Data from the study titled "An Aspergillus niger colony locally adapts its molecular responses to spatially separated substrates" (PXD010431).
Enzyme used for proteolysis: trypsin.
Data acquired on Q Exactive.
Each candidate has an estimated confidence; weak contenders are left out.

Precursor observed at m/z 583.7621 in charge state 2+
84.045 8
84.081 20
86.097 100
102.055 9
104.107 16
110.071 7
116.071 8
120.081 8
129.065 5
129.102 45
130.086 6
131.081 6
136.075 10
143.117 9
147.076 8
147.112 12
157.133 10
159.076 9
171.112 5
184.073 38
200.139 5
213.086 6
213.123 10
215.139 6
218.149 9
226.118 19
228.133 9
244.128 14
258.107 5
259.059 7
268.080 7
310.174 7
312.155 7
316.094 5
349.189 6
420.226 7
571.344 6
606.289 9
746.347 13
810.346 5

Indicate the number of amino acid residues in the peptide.
A total of 12 residues.

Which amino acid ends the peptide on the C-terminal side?
Residue: lysine (K).

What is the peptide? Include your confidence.
GGLEGM[+15.9949]GEAMAK (confidence 99%)

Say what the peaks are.
Imm-L/I = 86.10, y1-H2O = 129.10, Imm-K-NH3 = 84.08, y8-CH4SO = 746.35, y1 = 147.11, y2 = 218.15, Imm-E = 102.06, b3 = 228.13, y6 = 606.29, Imm-E-H2O = 84.05, y4 = 420.23, y1-NH3 = 130.09, y3 = 349.19, a3 = 200.14, y8 = 810.35, int GEA = 258.11